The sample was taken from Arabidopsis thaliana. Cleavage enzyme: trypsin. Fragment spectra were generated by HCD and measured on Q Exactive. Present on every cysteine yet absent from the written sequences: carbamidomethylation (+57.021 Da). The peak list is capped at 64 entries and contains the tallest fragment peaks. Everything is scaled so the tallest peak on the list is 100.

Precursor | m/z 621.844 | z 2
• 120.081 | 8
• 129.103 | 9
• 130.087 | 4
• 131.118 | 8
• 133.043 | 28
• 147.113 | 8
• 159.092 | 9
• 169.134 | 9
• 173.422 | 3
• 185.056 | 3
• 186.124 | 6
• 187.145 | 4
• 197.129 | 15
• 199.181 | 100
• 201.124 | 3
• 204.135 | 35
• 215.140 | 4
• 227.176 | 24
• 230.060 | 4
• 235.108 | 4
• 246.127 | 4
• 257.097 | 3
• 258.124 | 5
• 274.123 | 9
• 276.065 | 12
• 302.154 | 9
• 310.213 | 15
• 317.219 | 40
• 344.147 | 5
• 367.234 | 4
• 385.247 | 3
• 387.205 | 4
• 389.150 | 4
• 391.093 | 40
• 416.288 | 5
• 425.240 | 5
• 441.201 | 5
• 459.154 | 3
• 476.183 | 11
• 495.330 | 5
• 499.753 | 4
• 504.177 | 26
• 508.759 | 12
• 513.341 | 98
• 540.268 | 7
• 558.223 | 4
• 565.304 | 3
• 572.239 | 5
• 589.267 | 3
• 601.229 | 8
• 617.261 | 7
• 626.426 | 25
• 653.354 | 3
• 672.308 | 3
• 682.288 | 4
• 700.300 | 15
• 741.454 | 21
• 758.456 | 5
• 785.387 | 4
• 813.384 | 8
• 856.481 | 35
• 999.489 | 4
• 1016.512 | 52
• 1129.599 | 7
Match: ILCDDLPVLGK
Assignment confidence: 0.99
Modifications: only the fixed ones; Elemental formula: C55H95N13O17S; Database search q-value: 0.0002; Neutral mass: 1241.673 Da; Order taken from the database: none
Peak annotations:
- 147.113: y1 +K
- 204.135: y2 +G
- 317.219: y3 +L
- 416.288: y4 +V
- 513.341: y5 +P
- 626.426: y6 +L
- 741.454: y7 +D
- 856.481: y8 +D
- 1016.512: y9 +C
- 508.759: y9²⁺
- 1129.599: y10 +L
- 565.304: y10²⁺
- 227.176: b2 +IL
- 387.205: b3 +C
- 617.261: b5 +DD
- 129.103: y1-H2O
- 130.087: y1-NH3
- 186.124: y2-H2O
- 999.489: y9-NH3
- 499.753: y9-H2O²⁺
- 199.181: a2
- 589.267: a5
- 169.134: int(PV-CO)
- 197.129: int(PV)
- 246.127: int(LC-CO)
- 274.123: int(LC)
- 276.065: int(CD)
- 310.213: int(LPV)
- 344.147: int(DDL)
- 367.234: int(PVLG)
- 389.150: int(LCD)
- 391.093: int(CDD)
- 425.240: int(DLPV)
- 441.201: int(DDLP)
- 504.177: int(LCDD)
- 133.043: Imm-C(cam)